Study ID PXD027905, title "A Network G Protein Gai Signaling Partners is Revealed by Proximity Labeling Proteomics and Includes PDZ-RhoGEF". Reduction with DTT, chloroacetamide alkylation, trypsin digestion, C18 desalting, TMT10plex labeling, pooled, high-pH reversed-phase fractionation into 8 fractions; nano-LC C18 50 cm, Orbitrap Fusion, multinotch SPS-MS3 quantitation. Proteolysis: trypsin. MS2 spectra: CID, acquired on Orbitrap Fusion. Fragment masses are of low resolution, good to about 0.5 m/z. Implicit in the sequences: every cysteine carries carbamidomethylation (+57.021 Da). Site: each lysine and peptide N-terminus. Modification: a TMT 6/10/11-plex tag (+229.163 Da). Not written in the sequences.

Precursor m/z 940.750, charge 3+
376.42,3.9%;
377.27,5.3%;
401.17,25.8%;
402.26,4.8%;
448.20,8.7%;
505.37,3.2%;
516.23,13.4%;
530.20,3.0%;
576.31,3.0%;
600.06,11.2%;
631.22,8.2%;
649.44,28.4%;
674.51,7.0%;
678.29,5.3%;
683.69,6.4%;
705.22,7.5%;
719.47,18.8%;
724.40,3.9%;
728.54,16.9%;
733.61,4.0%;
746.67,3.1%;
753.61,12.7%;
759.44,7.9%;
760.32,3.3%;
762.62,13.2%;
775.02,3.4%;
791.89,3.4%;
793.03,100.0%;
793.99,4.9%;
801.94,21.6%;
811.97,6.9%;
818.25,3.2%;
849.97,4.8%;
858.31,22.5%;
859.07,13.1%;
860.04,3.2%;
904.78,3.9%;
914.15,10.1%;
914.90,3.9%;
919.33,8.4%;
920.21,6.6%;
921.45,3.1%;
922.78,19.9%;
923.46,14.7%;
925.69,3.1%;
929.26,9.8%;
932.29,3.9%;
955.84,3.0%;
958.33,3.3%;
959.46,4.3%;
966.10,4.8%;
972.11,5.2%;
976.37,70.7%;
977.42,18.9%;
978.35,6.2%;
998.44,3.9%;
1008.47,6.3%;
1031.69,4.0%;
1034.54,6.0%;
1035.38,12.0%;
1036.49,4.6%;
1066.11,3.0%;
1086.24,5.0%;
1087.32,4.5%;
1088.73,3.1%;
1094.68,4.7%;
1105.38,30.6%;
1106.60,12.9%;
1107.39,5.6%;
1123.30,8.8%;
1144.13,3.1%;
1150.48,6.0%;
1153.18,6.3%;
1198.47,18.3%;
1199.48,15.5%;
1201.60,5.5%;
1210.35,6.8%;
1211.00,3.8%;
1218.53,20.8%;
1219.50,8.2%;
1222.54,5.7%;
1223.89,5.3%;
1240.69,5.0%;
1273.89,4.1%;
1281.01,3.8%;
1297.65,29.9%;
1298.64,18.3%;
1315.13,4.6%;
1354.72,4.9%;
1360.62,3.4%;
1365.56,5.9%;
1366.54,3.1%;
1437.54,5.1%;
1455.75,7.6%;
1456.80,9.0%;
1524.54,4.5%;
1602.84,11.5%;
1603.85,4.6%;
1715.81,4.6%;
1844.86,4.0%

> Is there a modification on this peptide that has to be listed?
No modifications to list.

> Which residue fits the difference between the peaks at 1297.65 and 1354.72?
Delta = 57.07; match: glycine (G) (residue mass 57.02).

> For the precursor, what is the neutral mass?
First m/z − 1.00728, then × 3: 2819.228 Da.

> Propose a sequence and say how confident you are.
1) FAPEMDDYVGTFLEGCQDDPER: near certain

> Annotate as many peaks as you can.
- 377.27: b1
- 401.17: y3
- 402.26: y3 13C
- 448.20: b2
- 516.23: y4
- 631.22: y5
- 649.44: b9^2
- 719.47: b11-18^2
- 728.54: b11^2
- 759.44: y6
- 760.32: y6 13C
- 762.62: y13^2
- 793.03: b12-18^2
- 801.94: b12^2
- 811.97: y14^2
- 858.31: b13^2
- 914.15: b14-18^2
- 919.33: y7
- 922.78: b14^2
- 958.33: y8-18
- 976.37: y8
- 977.42: y8 13C
- 1008.47: y17^2
- 1035.38: b7
- 1036.49: b7 13C
- 1105.38: y9
- 1153.18: b18^2
- 1198.47: b8
- 1199.48: b8 13C
- 1218.53: y10
- 1219.50: y10 13C
- 1222.54: y21^2
- 1297.65: b9
- 1298.64: b9 13C
- 1354.72: b10
- 1365.56: y11
- 1366.54: y11 13C
- 1455.75: b11
- 1602.84: b12
- 1603.85: b12 13C
- 1715.81: b13
- 1844.86: b14

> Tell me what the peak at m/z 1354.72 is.
m/z: 1354.72 | Ion: b10 | Description: the first 10 residues (FAPEMDDYVG), charge 1+

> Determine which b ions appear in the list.
b1, b2, b7, b8, b9, b10, b11, b12, b13, b14 and b18.

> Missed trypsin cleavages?
No missed sites.